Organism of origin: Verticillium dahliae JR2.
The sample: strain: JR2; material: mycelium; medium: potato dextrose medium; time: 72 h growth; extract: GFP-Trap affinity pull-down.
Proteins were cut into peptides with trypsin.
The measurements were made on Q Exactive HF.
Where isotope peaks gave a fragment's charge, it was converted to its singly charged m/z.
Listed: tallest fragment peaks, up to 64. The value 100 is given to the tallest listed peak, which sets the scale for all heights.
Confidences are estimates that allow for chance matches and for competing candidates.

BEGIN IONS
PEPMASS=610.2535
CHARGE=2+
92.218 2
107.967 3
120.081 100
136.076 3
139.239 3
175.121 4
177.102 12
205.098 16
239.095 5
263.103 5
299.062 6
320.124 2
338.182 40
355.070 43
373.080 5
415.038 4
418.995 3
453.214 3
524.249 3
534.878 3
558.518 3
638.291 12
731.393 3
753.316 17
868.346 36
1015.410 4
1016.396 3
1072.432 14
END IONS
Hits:
1) FGFDDNADYR	almost certain
Formula: C54H70N14O19
Precursor mass error: -1.4 ppm
Order not fixed by the main ion series: none
Peaks accounted for: 120.08 imm(F) | 338.18 y2+ | 868.35 y7+ | 753.32 y6+ | 205.10 b2+ | 1072.43 y9+ | 177.10 a2+ | 638.29 y5+ | 263.10 internal FD | 1015.41 y8+ | 175.12 y1+ | 524.25 y4+ | 453.21 y3+ | 136.08 imm(Y) | 320.12 internal GFD